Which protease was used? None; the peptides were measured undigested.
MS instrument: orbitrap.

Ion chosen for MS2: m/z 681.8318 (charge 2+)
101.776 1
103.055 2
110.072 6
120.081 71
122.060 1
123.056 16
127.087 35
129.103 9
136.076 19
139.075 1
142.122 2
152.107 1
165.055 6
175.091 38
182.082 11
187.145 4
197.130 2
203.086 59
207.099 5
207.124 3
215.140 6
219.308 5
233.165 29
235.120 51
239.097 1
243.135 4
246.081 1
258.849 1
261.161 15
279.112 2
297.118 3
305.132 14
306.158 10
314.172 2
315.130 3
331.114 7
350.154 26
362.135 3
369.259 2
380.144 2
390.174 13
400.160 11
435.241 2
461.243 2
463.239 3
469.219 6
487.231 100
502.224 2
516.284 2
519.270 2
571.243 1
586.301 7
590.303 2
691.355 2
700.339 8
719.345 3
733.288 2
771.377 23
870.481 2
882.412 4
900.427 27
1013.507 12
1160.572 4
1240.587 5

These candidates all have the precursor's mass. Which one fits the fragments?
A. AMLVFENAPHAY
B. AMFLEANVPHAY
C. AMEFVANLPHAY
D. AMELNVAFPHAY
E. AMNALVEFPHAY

B, that is, AMFLEANVPHAY. Per candidate, the matched b and y ions number 6 for A, 12 for B, 5 for C, 5 for D and 5 for E.

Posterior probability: 99%
Peak identities: 487.231 [y4] | 120.081 [imm F] | 203.086 [b2] | 235.120 [int PH] | 175.091 [a2] | 233.165 [int FL-CO] | 900.427 [y8] | 350.154 [b3] | 771.377 [y7] | 136.076 [imm Y] | 261.161 [int FL] | 390.174 [y3] | 1013.507 [y9] | 182.082 [y1] | 306.158 [int PHA] | 700.339 [y6] | 586.301 [y5] | 110.072 [imm H] | 469.219 [y4-H2O] | 215.140 [int LE-CO] | 1160.572 [y10] | 243.135 [int LE] | 882.412 [y8-H2O] | 315.130 [int EAN] | 463.239 [b4] | 297.118 [int EAN-H2O] | 207.124 [int PH-CO] | 461.243 [int FLEA] | 197.130 [int VP] | 435.241 [a4] | 314.172 [int LEA]